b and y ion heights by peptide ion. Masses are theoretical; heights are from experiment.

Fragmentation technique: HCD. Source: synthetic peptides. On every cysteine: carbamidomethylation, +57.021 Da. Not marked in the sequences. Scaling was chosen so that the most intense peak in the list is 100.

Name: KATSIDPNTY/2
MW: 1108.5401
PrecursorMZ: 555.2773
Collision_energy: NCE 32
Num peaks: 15
182.081 60 y1
200.139 9 b2
283.129 26 y2
301.187 8 b3
357.195 4 b7++
388.219 5 b4
414.217 1 b8++
464.740 6 b9++
494.225 7 y4
501.303 21 b5
609.251 1 y5
616.330 100 b6
713.383 6 b7
827.426 42 b8
928.473 11 b9

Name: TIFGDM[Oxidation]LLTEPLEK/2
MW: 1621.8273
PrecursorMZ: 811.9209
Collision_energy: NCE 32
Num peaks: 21
147.113 10 y1
215.139 53 b2
276.155 14 y2
362.207 4 b3
389.239 5 y3
419.229 1 b4
486.292 100 y4
534.256 4 b5
545.297 2 y9++
602.810 1 y10++
615.335 17 y5
681.291 2 b6
704.855 18 y12++
716.383 49 y6
794.375 3 b7
829.467 44 y7
942.551 22 y8
1089.586 9 y9
1204.613 5 y10
1261.634 22 y11
1408.703 18 y12

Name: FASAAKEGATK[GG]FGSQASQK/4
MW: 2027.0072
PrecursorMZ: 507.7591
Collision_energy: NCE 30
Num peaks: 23
147.113 25 y1
219.113 50 b2
275.171 10 y2
306.145 6 b3
362.203 23 y3
426.714 9 y8++
433.241 26 y4
489.912 4 b14+++
547.783 12 y9++
561.299 15 y5
574.964 8 y16+++
585.288 11 b17+++
598.307 27 y10++
603.974 17 y17+++
627.654 11 y18+++
633.826 7 y11++
648.331 32 y6
662.336 16 y12++
705.357 100 b7
790.905 13 y14++
826.424 20 y15++
852.421 72 y8
861.942 7 y16++

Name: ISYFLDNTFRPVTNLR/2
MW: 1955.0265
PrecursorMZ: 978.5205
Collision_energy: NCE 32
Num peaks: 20
175.119 19 y1
201.123 4 b2
288.203 4 y2
364.187 6 b3
402.246 3 y3
501.796 2 y8++
503.294 3 y4
511.255 7 b4
552.320 3 y9++
609.341 100 y10++
666.855 5 y11++
699.415 28 y6
723.397 3 y12++
796.931 3 y13++
878.462 3 y14++
921.979 3 y15++
1257.626 7 b10
1453.747 2 b12
1668.838 3 b14
1781.922 4 b15

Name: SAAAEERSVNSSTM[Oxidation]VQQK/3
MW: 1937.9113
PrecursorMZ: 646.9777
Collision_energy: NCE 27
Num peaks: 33
147.113 5 y1
159.076 60 b2
230.114 37 b3
275.171 6 y2
301.151 11 b4
375.694 4 y6++
401.688 2 b8++
403.230 6 y3
419.210 1 y7++
430.193 3 b5
451.222 2 b9++
462.726 3 y8++
502.298 8 y4
508.244 3 b10++
519.748 3 y9++
551.760 4 b11++
649.334 10 y5
690.849 5 y12++
715.337 4 b7
750.381 16 y6
755.370 21 y13++
802.369 10 b8
819.891 50 y14++
837.413 15 y7
855.410 71 y15++
890.928 100 y16++
901.437 11 b9
924.445 11 y8
926.447 5 y17++
1015.480 5 b10
1038.488 11 y9
1102.512 2 b11
1189.544 2 b12

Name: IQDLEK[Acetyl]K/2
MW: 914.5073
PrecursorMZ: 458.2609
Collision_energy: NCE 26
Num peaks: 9
147.113 5 y1
242.150 25 b2
317.218 22 y2
357.177 8 b3
446.261 9 y3
559.345 13 y4
599.304 1 b5
674.372 100 y5
802.430 34 y6

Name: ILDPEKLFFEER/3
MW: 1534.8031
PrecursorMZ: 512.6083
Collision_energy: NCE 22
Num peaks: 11
227.175 20 b2
304.162 2 y2
342.202 8 b3
433.204 2 y3
549.285 1 y8++
580.273 4 y4
597.811 47 y9++
655.325 100 y10++
711.867 25 y11++
727.341 3 y5
840.425 2 y6

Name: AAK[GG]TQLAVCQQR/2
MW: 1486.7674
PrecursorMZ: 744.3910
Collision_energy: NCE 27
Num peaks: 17
175.119 12 y1
303.178 6 y2
385.219 70 b3
431.236 8 y3
486.267 18 b4
591.267 62 y4
614.326 17 b5
673.354 53 y10++
690.335 52 y5
708.872 7 y11++
727.410 29 b6
761.372 85 y6
798.447 19 b7
874.456 54 y7
897.515 19 b8
1002.515 64 y8
1103.563 100 y9

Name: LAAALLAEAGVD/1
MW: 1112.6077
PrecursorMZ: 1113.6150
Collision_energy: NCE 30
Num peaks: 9
185.128 12 b2
256.166 36 b3
327.203 81 b4
440.287 100 b5
553.371 48 b6
624.408 17 b7
753.451 24 b8
824.488 8 b9
881.509 11 b10

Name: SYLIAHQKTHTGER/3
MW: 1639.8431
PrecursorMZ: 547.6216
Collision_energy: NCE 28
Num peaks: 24
175.119 4 y1
251.103 39 b2
300.148 4 y5++
350.672 4 y6++
361.183 3 y3
364.187 26 b3
414.720 2 y7++
462.231 8 y4
477.271 4 b4
478.749 6 y8++
521.788 2 b9++
547.279 58 y9++
582.797 69 y10++
590.317 6 b10++
599.290 6 y5
639.339 69 y11++
685.367 2 b6
695.881 100 y12++
700.337 7 y6
733.873 2 b13++
777.413 4 y13++
828.432 4 y7
941.520 2 b8
956.491 4 y8

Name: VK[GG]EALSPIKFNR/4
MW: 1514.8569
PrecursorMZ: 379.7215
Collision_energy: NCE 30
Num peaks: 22
171.610 2 b2++
175.119 17 y1
258.826 11 y6+++
282.666 6 y4++
289.162 8 y2
328.192 2 b5++
339.208 9 y5++
342.214 6 b2
387.735 100 y6++
431.251 56 y7++
436.230 51 y3
447.922 3 b11+++
487.793 9 y8++
523.311 16 y9++
542.293 15 b4
564.325 92 y4
587.833 16 y10++
655.377 5 b5
677.409 33 y5
774.462 37 y6
861.494 17 y7
974.578 5 y8

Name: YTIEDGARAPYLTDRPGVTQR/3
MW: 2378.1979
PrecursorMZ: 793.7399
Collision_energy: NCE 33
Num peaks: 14
175.119 55 y1
265.118 40 b2
329.188 10 y6++
407.238 100 y7++
560.315 5 y5
657.368 80 y6
701.875 30 y12++
737.394 25 y13++
813.469 5 y7
861.926 20 b15++
906.432 10 b8
1103.050 10 b20++
1237.585 5 b11
1566.743 15 b14

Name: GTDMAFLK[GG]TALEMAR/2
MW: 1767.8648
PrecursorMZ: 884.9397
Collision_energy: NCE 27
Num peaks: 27
175.119 19 y1
246.156 16 y2
274.103 24 b3
377.197 19 y3
405.144 8 b4
476.181 26 b5
506.239 31 y4
573.819 9 y9++
619.323 27 y5
623.249 28 b6
647.353 20 y10++
682.871 12 y11++
690.360 34 y6
736.333 20 b7
748.392 10 y12++
791.408 100 y7
805.905 9 y13++
856.429 16 y14++
978.471 27 b8
1033.546 94 y8
1079.519 10 b9
1146.630 80 y9
1150.556 9 b10
1263.640 7 b11
1293.698 86 y10
1364.735 34 y11
1392.683 10 b12